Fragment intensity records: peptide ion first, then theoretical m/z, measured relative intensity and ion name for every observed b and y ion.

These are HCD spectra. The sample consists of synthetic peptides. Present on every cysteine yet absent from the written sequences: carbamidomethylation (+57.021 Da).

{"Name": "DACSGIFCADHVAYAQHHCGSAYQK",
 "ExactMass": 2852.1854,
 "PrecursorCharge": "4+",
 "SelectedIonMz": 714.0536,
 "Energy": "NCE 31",
 "moz": [750.658,836.371,807.360,347.102,187.071,701.635,1051.950,1125.484,760.839,788.353,147.113,889.714,950.415,971.934,544.241,936.416,813.356,475.711,878.902,810.373,275.171,725.320,648.292,653.325,438.235,643.788,586.271,608.270,491.155,1210.537,1087.474,1286.569,434.134,604.240],
 "h": [10000,8799,7280,5229,5098,3582,2881,2812,2798,2781,2605,2534,2386,2134,1959,1937,1908,1851,1725,1720,1207,1162,986,980,916,782,731,651,624,616,561,490,367,362],
 "label": ["y19³⁺","y22³⁺","y21³⁺","b3","b2","y18³⁺","y18²⁺","y19²⁺","y13²⁺","y20³⁺","y1","y23³⁺","y8","y17²⁺","y9²⁺","y16²⁺","y7","y8²⁺","y15²⁺","y14²⁺","y2","y12²⁺","y17³⁺","y6","y3","y11²⁺","y15³⁺","y10²⁺","b5","y21²⁺","y9","y11","b4","b6"]}

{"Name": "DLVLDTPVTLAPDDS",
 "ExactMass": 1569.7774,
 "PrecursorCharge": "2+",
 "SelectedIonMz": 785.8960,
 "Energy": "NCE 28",
 "moz": [433.157,504.194,328.187,229.118,657.345,914.447,1138.635,441.271,718.325,1067.598,853.467,954.514,221.077,336.104,556.298,1015.494,617.278,754.398,106.050],
 "h": [10000,3391,2032,1987,1267,839,557,419,340,333,332,302,301,290,285,257,180,138,128],
 "label": ["y4","y5","b3","b2","b6","y9","b11","b4","y7","b10","b8","b9","y2","y3","b5","y10","y6","b7","y1"]}

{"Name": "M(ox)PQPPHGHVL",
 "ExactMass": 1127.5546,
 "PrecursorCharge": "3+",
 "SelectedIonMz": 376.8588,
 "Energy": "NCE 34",
 "moz": [756.415,132.102,381.174,659.362,562.310,378.711,425.251,330.185,231.170,373.154,245.095,368.229,281.658],
 "h": [10000,9292,6479,4526,4507,4502,3438,2578,2463,2117,2103,1660,1476],
 "label": ["y7","y1","b7²⁺","y6","y5","y7²⁺","y4","y6²⁺","y2","b3","b2","y3","y5²⁺"]}

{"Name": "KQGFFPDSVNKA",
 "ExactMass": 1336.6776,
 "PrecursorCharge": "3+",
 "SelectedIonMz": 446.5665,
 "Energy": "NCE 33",
 "moz": [608.319,461.251,365.690,332.193,518.293,633.320,730.373,218.150,353.190,431.261,257.161,314.182,820.399,259.650,439.224],
 "h": [10000,9326,8457,6802,6763,6030,4194,4080,2240,2046,1572,1025,807,461,205],
 "label": ["b5","b4","y7²⁺","y3","y5","y6","y7","y2","b6²⁺","y4","b2","b3","b7","y5²⁺","y8²⁺"]}

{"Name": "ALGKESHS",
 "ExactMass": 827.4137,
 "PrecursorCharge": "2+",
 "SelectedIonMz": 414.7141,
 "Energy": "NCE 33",
 "moz": [644.300,243.109,330.141,459.183,185.128,322.654,379.196,587.278,294.143,757.384,362.193,499.287,106.050,242.150],
 "h": [10000,8086,4519,3813,3503,2700,1692,977,790,585,535,363,242,209],
 "label": ["y6","y2","y3","y4","b2","y6²⁺","y7²⁺","y5","y5²⁺","y7","b7²⁺","b5","y1","b3"]}

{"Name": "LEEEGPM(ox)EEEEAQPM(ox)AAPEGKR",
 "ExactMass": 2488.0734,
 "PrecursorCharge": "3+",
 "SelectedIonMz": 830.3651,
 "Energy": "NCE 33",
 "moz": [586.331,972.493,486.750,243.134,728.405,657.368,175.119,360.235,372.177,1100.552,501.219,875.440,1171.589,966.427,994.938,1189.457,438.224,1429.674,293.669,1318.499,655.293,329.188],
 "h": [10000,9663,9414,6787,5776,3127,2773,2593,1888,1198,1075,1058,866,860,806,774,692,639,555,419,409,344],
 "label": ["y5","y9","y9²⁺","b2","y7","y6","y1","y3","b3","y10","b4","y8","y11","y17²⁺","y18²⁺","b10","y8²⁺","y13","y5²⁺","b11","b6","y6²⁺"]}

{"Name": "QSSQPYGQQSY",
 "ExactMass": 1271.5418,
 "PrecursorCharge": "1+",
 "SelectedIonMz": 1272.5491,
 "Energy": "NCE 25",
 "moz": [842.368,876.385,1004.443,970.427,691.305,748.326,1091.475,1057.458,431.188,582.252,397.172,525.230,303.130,269.113,216.098,745.315],
 "h": [10000,1008,897,688,597,508,503,426,383,297,191,173,110,106,106,94],
 "label": ["y7","b8","b9","y8","b6","b7","b10","y9","b4","y5","y3","y4","b3","y2","b2","y6"]}